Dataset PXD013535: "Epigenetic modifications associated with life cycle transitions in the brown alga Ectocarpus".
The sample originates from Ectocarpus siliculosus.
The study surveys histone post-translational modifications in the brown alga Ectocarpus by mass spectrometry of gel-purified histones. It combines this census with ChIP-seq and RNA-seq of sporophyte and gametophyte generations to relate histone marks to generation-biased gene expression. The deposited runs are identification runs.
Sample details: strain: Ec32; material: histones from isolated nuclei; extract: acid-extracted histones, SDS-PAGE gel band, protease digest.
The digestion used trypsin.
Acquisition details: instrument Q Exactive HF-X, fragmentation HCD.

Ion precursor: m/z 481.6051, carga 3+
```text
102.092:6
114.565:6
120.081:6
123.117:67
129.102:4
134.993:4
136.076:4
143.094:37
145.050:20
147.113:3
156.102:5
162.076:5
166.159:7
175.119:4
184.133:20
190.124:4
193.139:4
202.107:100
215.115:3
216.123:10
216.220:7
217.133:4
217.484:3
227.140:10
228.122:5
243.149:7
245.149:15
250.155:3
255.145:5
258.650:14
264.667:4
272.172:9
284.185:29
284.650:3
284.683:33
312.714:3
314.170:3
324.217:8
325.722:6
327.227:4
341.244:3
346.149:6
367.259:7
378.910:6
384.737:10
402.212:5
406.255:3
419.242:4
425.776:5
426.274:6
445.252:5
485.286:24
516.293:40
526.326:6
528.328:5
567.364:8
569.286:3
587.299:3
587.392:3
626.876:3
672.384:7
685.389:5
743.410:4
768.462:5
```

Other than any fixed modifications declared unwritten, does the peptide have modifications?
None to report.

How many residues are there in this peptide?
A total of 14 residues.

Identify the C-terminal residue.
Arginine, R.

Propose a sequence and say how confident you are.
SSVLEALAGVPFPR, probability 0.99

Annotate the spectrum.
imm F (120.08) | y1 (175.12) | y2-NH3 (255.15) | y4(2+) (258.65) | y2 (272.17) | y3-NH3 (402.21) | y3 (419.24) | y4 (516.29) | b6-H2O (569.29) | b6 (587.30) | y6 (672.38) | y7 (743.41)